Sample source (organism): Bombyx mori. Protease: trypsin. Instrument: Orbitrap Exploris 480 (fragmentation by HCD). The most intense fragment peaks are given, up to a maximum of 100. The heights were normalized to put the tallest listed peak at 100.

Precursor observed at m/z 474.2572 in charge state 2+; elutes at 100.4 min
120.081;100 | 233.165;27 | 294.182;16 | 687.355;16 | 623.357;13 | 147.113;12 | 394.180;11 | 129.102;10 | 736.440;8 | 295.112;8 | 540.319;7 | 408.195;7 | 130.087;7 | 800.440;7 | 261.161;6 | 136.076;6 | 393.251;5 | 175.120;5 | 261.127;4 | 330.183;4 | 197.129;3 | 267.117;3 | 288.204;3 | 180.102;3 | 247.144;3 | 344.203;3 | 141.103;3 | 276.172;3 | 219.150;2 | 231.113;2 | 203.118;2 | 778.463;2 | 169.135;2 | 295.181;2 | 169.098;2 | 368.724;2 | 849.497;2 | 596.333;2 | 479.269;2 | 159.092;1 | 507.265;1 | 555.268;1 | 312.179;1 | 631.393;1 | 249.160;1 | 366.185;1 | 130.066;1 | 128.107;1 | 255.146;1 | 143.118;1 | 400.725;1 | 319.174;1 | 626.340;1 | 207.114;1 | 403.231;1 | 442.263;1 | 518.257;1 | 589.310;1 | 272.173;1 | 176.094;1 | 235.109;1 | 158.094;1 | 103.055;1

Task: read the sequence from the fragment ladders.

The precursor at m/z 474.2572 with charge 2+ has a neutral mass of 946.500 Da.

y series, read from the C-terminus, beginning at water plus a proton (19.018):
y1 147.113: +128.095 = K
y2 294.182: +147.069 = F
y3 393.251: +99.069 = V
y4 540.319: +147.068 = F
y5 687.355: +147.036 = M(+15.99)
y6 800.440: +113.085 = L/I
Delta (MH+ - last y): 147.07 = F

b ladder (N-terminus first), start = proton (1.007):
b2 261.161: +260.154 = possibly F + L/I
b3 408.195: +147.034 = M(+15.99)
b4 555.268: +147.073 = F
From the last b ion up to MH+ less water: 374.23 = an unresolved gap

The match is the peptide FLM(ox)FVFK. Its calculated mass is 946.499 Da. The steps do not tell L from I, so the letters chosen there are not shown by the ladders.

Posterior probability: 0.99
Marked peaks: F immonium 120.08, a2 233.17, y2 294.18, y5 687.36, y5-CH4SO 623.36, y1 147.11, int M(ox)FV 394.18, y1-H2O 129.10, y6-CH4SO 736.44, int M(ox)F 295.11, y4 540.32, b3 408.20, y1-NH3 130.09, y6 800.44, b2 261.16, y3 393.25, int LM(ox) 261.13, int M(ox)F-CO 267.12, int FV 247.14, y2-H2O 276.17, int FV-CO 219.15, y6-CH4SO++ 368.72, int LM(ox)FV 507.27, b4 555.27, y6++ 400.73